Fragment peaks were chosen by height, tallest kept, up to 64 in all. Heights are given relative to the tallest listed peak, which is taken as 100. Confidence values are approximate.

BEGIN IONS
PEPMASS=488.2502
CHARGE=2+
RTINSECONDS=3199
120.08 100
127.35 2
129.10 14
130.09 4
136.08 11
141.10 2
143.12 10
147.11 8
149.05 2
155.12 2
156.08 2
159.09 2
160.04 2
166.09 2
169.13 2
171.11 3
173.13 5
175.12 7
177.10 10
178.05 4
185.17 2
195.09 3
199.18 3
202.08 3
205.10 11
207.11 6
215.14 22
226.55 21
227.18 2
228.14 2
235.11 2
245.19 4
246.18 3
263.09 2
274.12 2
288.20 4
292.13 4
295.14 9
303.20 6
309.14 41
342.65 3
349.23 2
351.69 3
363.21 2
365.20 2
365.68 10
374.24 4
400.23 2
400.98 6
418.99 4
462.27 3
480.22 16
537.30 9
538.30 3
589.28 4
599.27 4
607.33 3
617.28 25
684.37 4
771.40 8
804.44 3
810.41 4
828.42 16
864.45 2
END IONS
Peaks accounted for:
ion	m/z
y1	147.11
y2	246.18
y3	303.20
y4	374.24
y5	537.30
y6	684.37
y7	771.40
y8	828.42
b2	205.10
b3	292.13
y1-H2O	129.10
y1-NH3	130.09
y8-H2O	810.41
b3-H2O	274.12
a2	177.10
int SF-CO	207.11
int SF	235.11
immonium F	120.08
immonium Y	136.08
Sequence: FGSFYAGVK 0.99
Mods: none
Monoisotopic mass: 974.4862 Da
Precursor error: -0.3 ppm
Share of listed intensity explained: 46%
Source protein: Uncharacterized protein (CBS1_01000, A0ABX5QQC9)
Protein's organism: Fervidobacterium changbaicum
Measured neutral mass: 974.486 Da
Termini: one end was not made by the enzyme
Order taken from the database: none

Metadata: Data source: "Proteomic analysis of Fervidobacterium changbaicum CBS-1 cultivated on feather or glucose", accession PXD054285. The sample analysed here came from Fervidobacterium changbaicum. The proteins underwent trypsin digestion. Instrument: Orbitrap Exploris 480.